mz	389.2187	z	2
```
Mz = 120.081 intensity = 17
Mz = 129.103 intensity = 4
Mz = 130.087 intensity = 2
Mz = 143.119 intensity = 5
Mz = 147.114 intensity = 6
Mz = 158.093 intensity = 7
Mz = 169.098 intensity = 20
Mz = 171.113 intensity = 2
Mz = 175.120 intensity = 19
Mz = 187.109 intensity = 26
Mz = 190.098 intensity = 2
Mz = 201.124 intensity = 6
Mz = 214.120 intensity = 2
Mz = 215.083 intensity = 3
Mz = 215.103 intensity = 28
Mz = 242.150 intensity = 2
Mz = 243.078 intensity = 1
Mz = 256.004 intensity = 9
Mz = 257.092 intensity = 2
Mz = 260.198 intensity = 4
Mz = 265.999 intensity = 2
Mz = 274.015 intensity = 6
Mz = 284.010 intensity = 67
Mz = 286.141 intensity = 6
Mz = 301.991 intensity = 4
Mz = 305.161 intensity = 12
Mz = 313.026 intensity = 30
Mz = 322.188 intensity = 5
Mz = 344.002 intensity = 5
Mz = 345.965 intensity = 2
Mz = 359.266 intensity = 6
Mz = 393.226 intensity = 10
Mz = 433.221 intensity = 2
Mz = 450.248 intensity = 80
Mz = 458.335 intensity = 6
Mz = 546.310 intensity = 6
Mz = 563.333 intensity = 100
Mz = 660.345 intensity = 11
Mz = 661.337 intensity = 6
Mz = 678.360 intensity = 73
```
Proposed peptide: VN[Deamidated]LGAFR [confident, 99%]
Monoisotopic mass: 776.4181 Da
Share of listed intensity explained: 67%
Cleavages seen: 6 of 6
Observed mass: 776.423 Da
Explained peaks:
| m/z | ion |
|---|---|
| 120.081 | imm(F) |
| 143.119 | int. LG-CO |
| 158.093 | y1-NH3 |
| 171.113 | int. LG |
| 175.120 | y1 |
| 187.109 | a2 |
| 215.103 | b2 |
| 242.150 | int. LGA |
| 286.141 | int. N[Deamidated]LG |
| 305.161 | y2-NH3 |
| 322.188 | y2 |
| 393.226 | y3 |
| 433.221 | y4-NH3 |
| 450.248 | y4 |
| 546.310 | y5-NH3 |
| 563.333 | y5 |
| 661.337 | y6-NH3 |
| 678.360 | y6 |

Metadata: The sample analysed here came from Homo sapiens. Enzymatic digestion was performed using trypsin. Fragmentation method: HCD.